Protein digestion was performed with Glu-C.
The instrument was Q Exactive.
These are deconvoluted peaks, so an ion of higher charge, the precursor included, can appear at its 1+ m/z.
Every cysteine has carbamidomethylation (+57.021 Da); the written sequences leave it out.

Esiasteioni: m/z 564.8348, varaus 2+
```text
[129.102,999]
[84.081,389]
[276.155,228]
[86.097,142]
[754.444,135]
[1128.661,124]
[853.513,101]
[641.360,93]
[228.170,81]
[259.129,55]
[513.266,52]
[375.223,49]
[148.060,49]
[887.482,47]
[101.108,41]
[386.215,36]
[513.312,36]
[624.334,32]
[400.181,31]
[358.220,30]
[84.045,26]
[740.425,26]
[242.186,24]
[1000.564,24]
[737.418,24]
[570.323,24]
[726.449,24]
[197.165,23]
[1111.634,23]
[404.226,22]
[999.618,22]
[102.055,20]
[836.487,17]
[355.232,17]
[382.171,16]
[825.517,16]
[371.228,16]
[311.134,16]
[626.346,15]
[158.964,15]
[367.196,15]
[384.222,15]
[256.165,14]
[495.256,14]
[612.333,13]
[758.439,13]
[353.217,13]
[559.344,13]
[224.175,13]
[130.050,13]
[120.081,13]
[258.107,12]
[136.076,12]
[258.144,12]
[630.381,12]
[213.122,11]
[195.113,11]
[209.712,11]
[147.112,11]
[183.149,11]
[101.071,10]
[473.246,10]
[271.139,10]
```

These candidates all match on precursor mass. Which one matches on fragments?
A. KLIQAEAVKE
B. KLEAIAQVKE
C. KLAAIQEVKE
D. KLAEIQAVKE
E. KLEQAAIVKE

E
b and y ions with a match: 8 for A, 10 for B, 8 for C, 8 for D and 14 for E.

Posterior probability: 0.99
Identified fragments: 148.060 is y1; 276.155 is y2; 375.223 is y3; 559.344 is y5; 630.381 is y6; 758.439 is y7; 887.482 is y8; 1000.564 is y9; 242.186 is b2; 371.228 is b3; 570.323 is b5; 641.360 is b6; 754.444 is b7; 853.513 is b8; 130.050 is y1-H2O; 258.144 is y2-H2O; 259.129 is y2-NH3; 740.425 is y7-H2O; 224.175 is b2-H2O; 353.217 is b3-H2O; 624.334 is b6-NH3; 737.418 is b7-NH3; 836.487 is b8-NH3; 101.108 is a1; 726.449 is a7; 825.517 is a8; 1128.661 is parent; 256.165 is int. AAI; 271.139 is int. QAA; 355.232 is int. AAIV; 384.222 is int. QAAI; 400.181 is int. EQAA; 84.045 is Imm-E-H2O; 84.081 is Imm-K-NH3; 86.097 is Imm-L/I; 101.071 is Imm-Q; 102.055 is Imm-E